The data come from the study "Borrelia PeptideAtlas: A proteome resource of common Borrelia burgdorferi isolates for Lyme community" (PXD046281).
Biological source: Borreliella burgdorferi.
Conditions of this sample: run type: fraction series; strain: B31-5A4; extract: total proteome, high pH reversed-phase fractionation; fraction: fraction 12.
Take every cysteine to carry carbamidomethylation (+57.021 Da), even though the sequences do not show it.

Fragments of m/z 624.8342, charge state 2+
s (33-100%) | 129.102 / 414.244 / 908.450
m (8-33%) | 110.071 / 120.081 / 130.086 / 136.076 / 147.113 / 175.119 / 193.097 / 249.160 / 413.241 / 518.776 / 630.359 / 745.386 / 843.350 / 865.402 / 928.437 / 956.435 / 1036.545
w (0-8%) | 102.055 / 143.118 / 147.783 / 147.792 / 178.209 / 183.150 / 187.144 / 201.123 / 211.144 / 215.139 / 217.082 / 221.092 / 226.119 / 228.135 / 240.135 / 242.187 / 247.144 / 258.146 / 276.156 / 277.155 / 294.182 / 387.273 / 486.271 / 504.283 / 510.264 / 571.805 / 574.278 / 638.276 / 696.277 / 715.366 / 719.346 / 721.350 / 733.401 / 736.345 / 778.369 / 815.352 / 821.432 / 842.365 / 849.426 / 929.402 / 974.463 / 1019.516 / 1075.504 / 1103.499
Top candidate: [+42.0106]-GIKYDNEVIR
Reliability: confident
Mods: acetylation on the N-terminus
Precursor error: +2.3 ppm
Bond coverage: 6 of 9
Neutral mass: 1247.654 Da
Order taken from the database: G1-I2, N6-E7, V8-I9
Assignments: 908.450 -> y7, 745.386 -> y6, 136.076 -> imm(Y), 1036.545 -> y8, 630.359 -> y5, 518.776 -> y8(2+), 175.119 -> y1, 510.264 -> y8-NH3(2+), 102.055 -> imm(E), 387.273 -> y3, 504.283 -> b4, 1019.516 -> y8-NH3, 486.271 -> b4-H2O